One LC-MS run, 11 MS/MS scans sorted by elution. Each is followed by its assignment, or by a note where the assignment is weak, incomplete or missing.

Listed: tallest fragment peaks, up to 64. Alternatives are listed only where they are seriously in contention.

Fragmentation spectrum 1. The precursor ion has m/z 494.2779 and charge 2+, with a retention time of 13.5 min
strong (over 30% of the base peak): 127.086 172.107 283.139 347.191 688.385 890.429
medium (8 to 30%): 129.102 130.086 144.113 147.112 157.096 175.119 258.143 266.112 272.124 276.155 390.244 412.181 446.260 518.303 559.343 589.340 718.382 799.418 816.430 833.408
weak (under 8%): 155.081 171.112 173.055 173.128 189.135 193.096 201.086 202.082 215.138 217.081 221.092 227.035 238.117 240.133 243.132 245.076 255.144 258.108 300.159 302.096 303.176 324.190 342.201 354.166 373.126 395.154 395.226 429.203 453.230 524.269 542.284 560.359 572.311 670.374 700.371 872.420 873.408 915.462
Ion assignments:
129.102  y1-18
130.086  y1-17
144.113  a1
147.112  y1
171.112  internal-VA
172.107  b1
201.086  internal-AE
215.138  internal-EI-28
243.132  internal-EI
258.108  internal-QE
258.143  y2-18
276.155  y2
283.139  b2-17
324.190  internal-EIV-18
342.201  internal-EIV
347.191  y3
412.181  b3-17
429.203  b3
446.260  y4
559.343  y5
670.374  y6-18
688.385  y6
799.418  y7-17
First choice: [+43.0058]-KQEIVAEK (60%); alternatively K[+43.0058]QEIVAEK (30%)
These differ only in where the modification sits.

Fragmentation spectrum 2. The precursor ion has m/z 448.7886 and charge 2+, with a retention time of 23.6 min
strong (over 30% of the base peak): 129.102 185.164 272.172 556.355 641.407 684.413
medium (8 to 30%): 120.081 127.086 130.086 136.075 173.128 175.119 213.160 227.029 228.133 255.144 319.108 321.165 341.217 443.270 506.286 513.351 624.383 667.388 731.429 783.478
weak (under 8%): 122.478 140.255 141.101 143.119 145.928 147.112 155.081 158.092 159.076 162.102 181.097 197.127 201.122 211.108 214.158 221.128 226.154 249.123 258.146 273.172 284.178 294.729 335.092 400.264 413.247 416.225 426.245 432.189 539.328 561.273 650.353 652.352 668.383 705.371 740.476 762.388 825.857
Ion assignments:
158.092  y1-17
175.119  y1
185.164  a2
213.160  b2
228.133  internal-VQ
255.144  y2-17
272.172  y2
341.217  b3
413.247  internal-QLK[+43.0058]
426.245  y3-17
443.270  y3
539.328  y4-17
556.355  y4
667.388  y5-17
684.413  y5
783.478  y6
First choice: IVQLK[+43.0058]PR (90%)

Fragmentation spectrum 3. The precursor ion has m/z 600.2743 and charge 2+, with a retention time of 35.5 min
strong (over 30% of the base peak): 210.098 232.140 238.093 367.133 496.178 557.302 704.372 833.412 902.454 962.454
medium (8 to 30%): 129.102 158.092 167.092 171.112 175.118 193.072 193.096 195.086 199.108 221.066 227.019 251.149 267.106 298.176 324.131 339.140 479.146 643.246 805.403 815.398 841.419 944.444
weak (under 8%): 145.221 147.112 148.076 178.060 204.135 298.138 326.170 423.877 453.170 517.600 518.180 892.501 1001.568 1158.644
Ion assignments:
158.092  y1-17
175.118  y1
210.098  a2
232.140  y2
238.093  b2
267.106  internal-HE
326.170  internal-PLD
339.140  a3
367.133  b3
496.178  b4
557.302  y5
643.246  b5
704.372  y6
815.398  y7-18
833.412  y7
944.444  y8-18
962.454  y8
First choice: [+43.0058]-GHEEFPLDGR (85%)

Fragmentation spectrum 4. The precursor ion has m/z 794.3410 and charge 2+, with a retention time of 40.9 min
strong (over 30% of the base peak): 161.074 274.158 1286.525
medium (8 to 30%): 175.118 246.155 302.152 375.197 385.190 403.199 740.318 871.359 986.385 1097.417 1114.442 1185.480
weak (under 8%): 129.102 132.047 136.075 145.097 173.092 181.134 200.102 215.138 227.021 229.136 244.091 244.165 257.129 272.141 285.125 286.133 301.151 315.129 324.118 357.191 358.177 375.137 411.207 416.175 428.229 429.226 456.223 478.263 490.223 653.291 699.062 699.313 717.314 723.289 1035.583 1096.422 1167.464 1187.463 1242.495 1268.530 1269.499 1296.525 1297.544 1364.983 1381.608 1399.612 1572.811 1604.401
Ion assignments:
136.075  Imm-Y
145.097  internal-TA-28
161.074  a1
173.092  internal-TA
175.118  y1
200.102  internal-AQ
215.138  internal-LT
244.091  internal-QD
246.155  y2
274.158  a2
301.151  internal-TAQ
302.152  b2
315.129  internal-AQD
357.191  y3-18
375.197  y3
385.190  b3-18
403.199  b3
416.175  internal-TAQD
456.223  b4-18
490.223  y4
653.291  y5
699.313  b6-18
717.314  b6
723.289  y6-17
740.318  y6
871.359  y7
986.385  y8
1096.422  y9-18
1097.417  y9-17
1114.442  y9
1167.464  y10-18
1185.480  y10
1269.499  y11-17
1286.525  y11
1381.608  y12-18
1399.612  y12
First choice: [+57.0215]-MLTAQDMSYDEAR (85%); alternatively M[+57.0215]LTAQDMSYDEAR (5%)
These differ only in where the modification sits.

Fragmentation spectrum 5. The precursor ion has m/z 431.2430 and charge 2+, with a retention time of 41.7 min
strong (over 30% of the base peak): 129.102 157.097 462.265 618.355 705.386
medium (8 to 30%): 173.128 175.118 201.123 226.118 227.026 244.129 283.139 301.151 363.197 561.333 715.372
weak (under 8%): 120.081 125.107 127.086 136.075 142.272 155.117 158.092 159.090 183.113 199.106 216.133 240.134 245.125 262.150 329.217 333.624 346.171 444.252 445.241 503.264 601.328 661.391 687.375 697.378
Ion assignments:
129.102  a1
157.097  b1
158.092  y1-17
173.128  internal-VT-28
175.118  y1
183.113  internal-VT-18
201.123  internal-VT
216.133  a2
226.118  b2-18
244.129  b2
245.125  y2-17
262.150  y2
283.139  b3-18
301.151  b3
346.171  y3-17
363.197  y3
444.252  y4-18
445.241  y4-17
462.265  y4
561.333  y5
601.328  y6-17
618.355  y6
705.386  y7
First choice: [+43.0058]-LSGVVTSR (90%)

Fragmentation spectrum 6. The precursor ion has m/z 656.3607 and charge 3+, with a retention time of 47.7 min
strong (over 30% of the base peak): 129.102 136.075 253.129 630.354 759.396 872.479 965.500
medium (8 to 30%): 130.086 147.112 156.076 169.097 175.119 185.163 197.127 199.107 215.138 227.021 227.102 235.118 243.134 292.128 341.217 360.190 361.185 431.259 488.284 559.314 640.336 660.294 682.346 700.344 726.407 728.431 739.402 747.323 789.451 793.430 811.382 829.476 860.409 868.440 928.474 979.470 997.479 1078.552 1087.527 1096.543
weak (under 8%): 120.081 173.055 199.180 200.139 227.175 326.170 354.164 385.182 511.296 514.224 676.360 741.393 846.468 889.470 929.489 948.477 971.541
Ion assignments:
129.102  y1-18
130.086  y1-17
136.075  Imm-Y
147.112  y1
511.296  y4
640.336  y5
726.407  b7
739.402  y6
868.440  y7
889.470  b8
948.477  y8-17
965.500  y8
First choice: [+43.0058]-GISTKPVYIPEVELNHK (85%)

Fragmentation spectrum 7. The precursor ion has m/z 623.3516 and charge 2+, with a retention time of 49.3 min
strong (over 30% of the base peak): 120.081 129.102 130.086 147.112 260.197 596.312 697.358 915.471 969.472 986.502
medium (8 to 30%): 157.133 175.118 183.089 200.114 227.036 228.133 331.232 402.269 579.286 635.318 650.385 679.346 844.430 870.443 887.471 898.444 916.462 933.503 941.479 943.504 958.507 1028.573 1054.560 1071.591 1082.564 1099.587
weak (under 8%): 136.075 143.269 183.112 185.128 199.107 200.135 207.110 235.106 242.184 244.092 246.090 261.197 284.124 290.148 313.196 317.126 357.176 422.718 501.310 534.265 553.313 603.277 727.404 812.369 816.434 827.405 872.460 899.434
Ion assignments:
120.081  Imm-F
129.102  y1-18
130.086  y1-17
147.112  y1
157.133  internal-AL-28
185.128  internal-AL
200.114  b1
242.184  y2-18
260.197  y2
284.124  internal-PAD
290.148  b5-17^2
313.196  b2
331.232  y3
402.269  y4
422.718  b7^2
579.286  b5-17
596.312  b5
603.277  internal-PADTFA
650.385  y6
679.346  b6-18
697.358  b6
816.434  a7
827.405  b7-17
844.430  b7
887.471  a8
898.444  b8-17
915.471  b8
933.503  y9
958.507  a9
969.472  b9-17
986.502  b9
1028.573  y10-18
1071.591  a10
1082.564  b10-17
1099.587  b10
First choice: [+43.0058]-RIPADTFAALK (90%)

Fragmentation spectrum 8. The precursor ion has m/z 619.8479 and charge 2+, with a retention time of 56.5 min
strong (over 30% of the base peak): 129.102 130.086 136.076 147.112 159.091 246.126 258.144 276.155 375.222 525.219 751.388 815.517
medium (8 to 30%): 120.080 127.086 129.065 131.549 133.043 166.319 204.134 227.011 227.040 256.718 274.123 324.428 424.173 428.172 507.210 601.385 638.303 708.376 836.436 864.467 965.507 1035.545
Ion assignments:
129.102  y1-18
130.086  y1-17
147.112  y1
159.091  Imm-W
258.144  y2-18
276.155  y2
375.222  y3
424.173  b3
507.210  b4-18
525.219  b4
601.385  y5
638.303  b5
751.388  b6
815.517  y7
864.467  b7
First choice: [+43.0058]-GWHTILIVEK (85%)

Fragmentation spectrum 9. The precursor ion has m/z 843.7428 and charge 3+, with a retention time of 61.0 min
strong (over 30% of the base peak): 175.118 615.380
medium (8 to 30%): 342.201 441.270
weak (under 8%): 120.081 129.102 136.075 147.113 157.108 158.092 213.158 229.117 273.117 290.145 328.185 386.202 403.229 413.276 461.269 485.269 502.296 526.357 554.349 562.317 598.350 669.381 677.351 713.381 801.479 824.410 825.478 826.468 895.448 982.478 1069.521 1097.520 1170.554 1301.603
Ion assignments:
120.081  Imm-F
129.102  a1
147.113  y1
461.269  y4
562.317  y5
677.351  y6
824.410  y7
895.448  y8
982.478  y9
1069.521  y10
1097.520  b10-18
1170.554  y11
1301.603  y12
First choice: [+43.0058]-LKDLNSQADSLMTSSAFDTSQVK (30%)

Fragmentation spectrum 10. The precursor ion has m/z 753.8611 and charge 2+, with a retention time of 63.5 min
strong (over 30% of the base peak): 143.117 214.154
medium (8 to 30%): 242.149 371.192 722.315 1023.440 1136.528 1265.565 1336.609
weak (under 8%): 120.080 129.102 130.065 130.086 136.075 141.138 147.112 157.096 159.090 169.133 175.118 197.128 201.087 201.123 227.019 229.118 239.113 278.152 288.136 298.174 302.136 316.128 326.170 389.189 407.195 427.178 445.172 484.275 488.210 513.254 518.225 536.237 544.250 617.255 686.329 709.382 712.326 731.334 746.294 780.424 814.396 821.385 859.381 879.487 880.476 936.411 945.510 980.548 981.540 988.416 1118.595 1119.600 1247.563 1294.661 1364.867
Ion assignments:
129.102  y1-18
130.086  y1-17
143.117  a1
147.112  y1
159.090  Imm-W
201.087  internal-AE
201.123  internal-IS
214.154  a2
242.149  b2
278.152  y2
288.136  internal-WE-28
302.136  internal-SDV
316.128  internal-WE
371.192  b3
407.195  y3
445.172  internal-WEE
484.275  b4
488.210  internal-SDVW
518.225  y4-18
536.237  y4
686.329  b6
722.315  y5
821.385  y6
936.411  y7
1023.440  y8
1136.528  y9
1247.563  y10-18
1265.565  y10
1336.609  y11
First choice: [+57.0215]-LAEISDVWEEMK (85%)

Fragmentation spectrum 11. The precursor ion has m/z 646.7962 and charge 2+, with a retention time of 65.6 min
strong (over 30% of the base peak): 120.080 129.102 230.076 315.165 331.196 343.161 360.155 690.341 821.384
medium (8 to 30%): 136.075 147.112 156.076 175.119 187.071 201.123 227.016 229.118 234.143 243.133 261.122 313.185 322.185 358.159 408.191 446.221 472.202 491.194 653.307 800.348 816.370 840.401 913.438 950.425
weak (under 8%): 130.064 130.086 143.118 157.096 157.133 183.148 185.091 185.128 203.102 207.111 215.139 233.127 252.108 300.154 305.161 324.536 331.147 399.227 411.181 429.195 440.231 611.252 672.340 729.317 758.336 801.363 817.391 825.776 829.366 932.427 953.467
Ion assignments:
120.080  Imm-F
129.102  y1-18
130.086  y1-17
147.112  y1
157.096  internal-PS-28
185.091  internal-PS
201.123  internal-DI-28
215.139  internal-IE-28
229.118  internal-DI
230.076  b2
234.143  y2
243.133  internal-IE
313.185  y3-18
315.165  a3
331.196  y3
343.161  b3
358.159  internal-DIE
360.155  internal-PFD
429.195  y4-17
446.221  y4
472.202  b4
491.194  internal-MPFD
672.340  y6-18
690.341  y6
821.384  y7
950.425  y8
First choice: [+43.0058]-ADIEMPFDPSK (90%)

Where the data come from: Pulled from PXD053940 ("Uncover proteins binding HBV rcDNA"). The sample under study is from Homo sapiens. Host proteins taking part in repair of hepatitis B virus relaxed circular DNA into cccDNA were sought with an in vitro repair system. Streptavidin beads carrying biotinylated HBV rcDNA, or beads without rcDNA as control, were incubated with HepG2-NTCP-K7 cell extract, and the bound proteins were identified by mass spectrometry. Recorded for this sample: strain: HepG2-NTCP-K7; material: cell extract; time: 5 min; extract: streptavidin bead pull-down, urea elution. Protease used: trypsin. Run on Orbitrap Exploris 480, fragmented with HCD.